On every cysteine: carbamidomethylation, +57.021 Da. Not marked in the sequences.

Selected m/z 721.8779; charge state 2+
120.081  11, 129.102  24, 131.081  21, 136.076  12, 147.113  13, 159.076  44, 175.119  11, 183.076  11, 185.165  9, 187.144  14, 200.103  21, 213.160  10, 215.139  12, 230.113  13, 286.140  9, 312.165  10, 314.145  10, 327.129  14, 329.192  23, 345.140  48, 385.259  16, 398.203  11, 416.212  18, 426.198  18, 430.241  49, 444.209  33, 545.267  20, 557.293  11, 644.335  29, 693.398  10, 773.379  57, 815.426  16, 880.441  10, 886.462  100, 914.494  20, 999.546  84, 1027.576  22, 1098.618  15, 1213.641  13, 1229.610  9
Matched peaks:
886.462	y(8)+
999.546	y(9)+
773.379	y(7)+
430.241	y(4)+
345.140	b(4)+
159.076	b(2)+
444.209	b(5)+
644.335	y(6)+
329.192	y(3)+
131.081	a(2)+
545.267	y(5)+
426.198	b(5)-H2O+
416.212	a(5)+
1098.618	y(10)+
327.129	b(4)-H2O+
1213.641	y(11)+
230.113	b(3)+
175.119	y(1)+
557.293	b(6)+
312.165	y(3)-NH3+
213.160	int. VI
286.140	int. ADV
185.165	int. VI-CO
Ranking:
1. SAADVILEVDTPGR 0.99
Chemical formula: C61H103N17O23 | Theoretical neutral mass: 1441.7413 Da | Precursor mass error: -0.0 ppm | Matched intensity: 73% | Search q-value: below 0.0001 | Protein: DUF3798 domain-containing protein (Ferpe_1690, H9UE05) | Position in protein: 124-137 | Taxon: Fervidobacterium pennivorans | Peptide ends: one end was not made by the enzyme

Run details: The sample under study is from Fervidobacterium pennivorans DSM 9078. Recorded for this sample: strain: DSM 9078; genome: CP003260. Proteins were subjected to digestion with trypsin. Instrument: Orbitrap Exploris 480.